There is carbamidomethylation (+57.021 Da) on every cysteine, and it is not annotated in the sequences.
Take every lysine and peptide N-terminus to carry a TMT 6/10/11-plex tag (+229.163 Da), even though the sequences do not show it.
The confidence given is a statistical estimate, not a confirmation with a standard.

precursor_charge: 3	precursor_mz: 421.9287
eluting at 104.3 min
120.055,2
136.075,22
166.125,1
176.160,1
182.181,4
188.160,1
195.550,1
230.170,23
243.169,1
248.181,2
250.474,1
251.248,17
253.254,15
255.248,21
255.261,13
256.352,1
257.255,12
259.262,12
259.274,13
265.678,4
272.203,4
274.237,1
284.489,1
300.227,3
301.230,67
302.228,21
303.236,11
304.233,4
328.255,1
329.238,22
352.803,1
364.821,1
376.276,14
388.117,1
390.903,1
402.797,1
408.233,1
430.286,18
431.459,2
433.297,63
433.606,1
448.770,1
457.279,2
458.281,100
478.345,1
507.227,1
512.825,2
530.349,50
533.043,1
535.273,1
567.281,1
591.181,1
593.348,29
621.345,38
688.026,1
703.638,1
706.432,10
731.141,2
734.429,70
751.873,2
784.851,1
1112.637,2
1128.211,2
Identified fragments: 376.276 -> y1, 433.297 -> y2, 530.349 -> y3, 265.678 -> y3++, 329.238 -> b1, 458.281 -> b2, 621.345 -> b3, 734.429 -> b4, 430.286 -> a2, 593.348 -> a3, 706.432 -> a4, 136.075 -> imm(Y), 230.170 -> cleaved tag
Best candidate: VEYLPGK - very high
Theoretical neutral mass: 1262.7640 Da | Explained intensity: 63% | Bond coverage: 6 of 6 | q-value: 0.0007 | Residues whose order the peaks leave open: none

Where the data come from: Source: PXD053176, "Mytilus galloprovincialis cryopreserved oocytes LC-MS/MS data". Sample species: Mytilus galloprovincialis. Recorded for this sample: material: oocytes; multiplexed conditions: seawater control, DMSO 1.5 M, ethylene glycol 1.5 M, each cryoprotectant with flash freezing or monitored slow freezing; fraction: 5. The digesting enzyme was trypsin. The spectra were recorded on LTQ Orbitrap Elite.